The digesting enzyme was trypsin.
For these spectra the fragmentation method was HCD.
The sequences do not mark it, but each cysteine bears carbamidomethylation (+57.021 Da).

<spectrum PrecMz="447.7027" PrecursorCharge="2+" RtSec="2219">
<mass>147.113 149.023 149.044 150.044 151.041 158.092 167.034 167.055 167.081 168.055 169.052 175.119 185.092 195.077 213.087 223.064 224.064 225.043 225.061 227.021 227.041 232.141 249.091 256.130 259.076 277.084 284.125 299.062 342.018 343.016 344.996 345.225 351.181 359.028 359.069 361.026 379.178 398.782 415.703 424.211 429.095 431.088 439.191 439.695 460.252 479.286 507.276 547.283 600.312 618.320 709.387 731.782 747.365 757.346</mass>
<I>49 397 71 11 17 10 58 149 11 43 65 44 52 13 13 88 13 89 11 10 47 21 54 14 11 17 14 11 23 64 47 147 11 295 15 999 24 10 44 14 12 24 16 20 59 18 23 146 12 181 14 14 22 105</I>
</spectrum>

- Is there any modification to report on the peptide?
  Yes (oxidation on M1).

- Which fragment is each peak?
  y1-NH3 158.092
y1 175.119
b2-CH4SO 213.087
y2 232.141
a2 249.091
b2-H2O 259.076
b2 277.084
b3-CH4SO 284.125
y3 345.225
precursor-CH4SO++ 415.703
precursor-NH3++ 439.191
y4 460.252
y5 547.283
y6-H2O 600.312
y6 618.320
y7 747.365

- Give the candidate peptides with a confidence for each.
  M(+15.99)EASDLGR
Est. probability: 0.99
Next best: -